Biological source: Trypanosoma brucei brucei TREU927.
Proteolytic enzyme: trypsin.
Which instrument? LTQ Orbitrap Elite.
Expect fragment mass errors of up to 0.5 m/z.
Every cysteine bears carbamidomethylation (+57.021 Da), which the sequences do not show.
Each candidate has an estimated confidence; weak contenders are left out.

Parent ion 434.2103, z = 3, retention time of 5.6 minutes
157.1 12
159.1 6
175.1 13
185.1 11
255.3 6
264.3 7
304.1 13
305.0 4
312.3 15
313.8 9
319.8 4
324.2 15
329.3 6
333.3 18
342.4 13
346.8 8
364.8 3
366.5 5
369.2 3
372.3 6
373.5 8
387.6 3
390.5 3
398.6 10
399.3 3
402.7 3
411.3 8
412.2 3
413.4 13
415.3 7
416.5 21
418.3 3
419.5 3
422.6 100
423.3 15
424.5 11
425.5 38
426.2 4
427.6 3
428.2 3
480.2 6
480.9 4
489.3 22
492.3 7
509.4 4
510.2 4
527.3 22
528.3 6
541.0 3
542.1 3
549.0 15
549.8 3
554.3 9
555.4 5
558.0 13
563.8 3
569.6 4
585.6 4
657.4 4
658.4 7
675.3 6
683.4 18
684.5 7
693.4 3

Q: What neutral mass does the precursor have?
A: 1299.609 Da [(m/z − 1.00728) × 3].

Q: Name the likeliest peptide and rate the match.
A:
1) WHTSYVNTHR [99%]

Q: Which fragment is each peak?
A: {"175.1": "y1", "312.3": "y2", "413.4": "y3", "527.3": "y4", "313.8": "y5(2+)", "489.3": "y8(2+)", "558.0": "y9(2+)", "324.2": "b2", "425.5": "b3", "675.3": "b5", "549.0": "y9-18(2+)", "528.3": "y4 13C"}

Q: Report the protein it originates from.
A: LIM zinc-binding domain-containing protein (Tb06.28P18.570, Q585P1), residues 156 to 165.